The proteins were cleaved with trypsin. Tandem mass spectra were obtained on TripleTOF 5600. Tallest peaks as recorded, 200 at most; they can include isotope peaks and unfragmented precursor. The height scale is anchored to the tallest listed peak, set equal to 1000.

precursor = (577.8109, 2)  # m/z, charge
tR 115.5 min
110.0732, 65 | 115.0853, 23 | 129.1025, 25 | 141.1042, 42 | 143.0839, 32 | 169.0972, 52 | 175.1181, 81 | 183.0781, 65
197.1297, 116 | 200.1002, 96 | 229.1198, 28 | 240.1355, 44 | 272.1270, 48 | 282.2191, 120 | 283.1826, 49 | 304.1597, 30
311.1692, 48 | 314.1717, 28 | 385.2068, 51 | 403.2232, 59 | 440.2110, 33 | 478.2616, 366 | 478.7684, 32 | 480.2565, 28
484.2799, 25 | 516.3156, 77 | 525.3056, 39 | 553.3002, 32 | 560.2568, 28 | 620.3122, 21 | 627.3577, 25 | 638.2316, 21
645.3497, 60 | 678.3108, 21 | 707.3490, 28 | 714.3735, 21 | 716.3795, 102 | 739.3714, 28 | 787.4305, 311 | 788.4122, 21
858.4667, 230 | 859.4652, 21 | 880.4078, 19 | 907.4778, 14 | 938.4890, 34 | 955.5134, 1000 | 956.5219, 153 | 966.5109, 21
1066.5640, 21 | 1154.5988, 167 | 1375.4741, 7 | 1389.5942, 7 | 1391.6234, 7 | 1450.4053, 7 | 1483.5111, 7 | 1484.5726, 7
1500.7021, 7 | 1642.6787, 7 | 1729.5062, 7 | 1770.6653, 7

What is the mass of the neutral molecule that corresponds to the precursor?
Mass (neutral) 1153.607 Da, computed as (m/z − 1.00728) × 2.

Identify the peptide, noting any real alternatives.
AQPAAAELVER (confidence 0.99)

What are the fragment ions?
y(9)+ (955.5134), y(9)++ (478.2616), y(7)+ (787.4305), y(8)+ (858.4667), y(9)+ isotope (956.5219), y(6)+ (716.3795), b(2)+ (200.1002), y(1)+ (175.1181), y(4)+ (516.3156), b(2)-NH3+ (183.0781), y(5)+ (645.3497), y(3)+ (403.2232), int(PA) (169.0972), y(7)-H2O++ (385.2068), int(PAAA) (311.1692), y(9)-NH3+ (938.4890), int(PAAAE) (440.2110), y(2)+ (304.1597), y(5)-H2O++ (314.1717), y(5)-H2O+ (627.3577), y(10)-NH3+ (1066.5640), y(8)+ isotope (859.4652)

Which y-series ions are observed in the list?
y1, y2, y3, y4, y5, y6, y7, y8 and y9.

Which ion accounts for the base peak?
m/z 955.5134, ion y(9)+, the last 9 residues (PAAAELVER), charge 1+.

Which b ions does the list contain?
b2.

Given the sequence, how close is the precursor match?
The calculated m/z comes out at 577.8118, for an error of -1.6 ppm.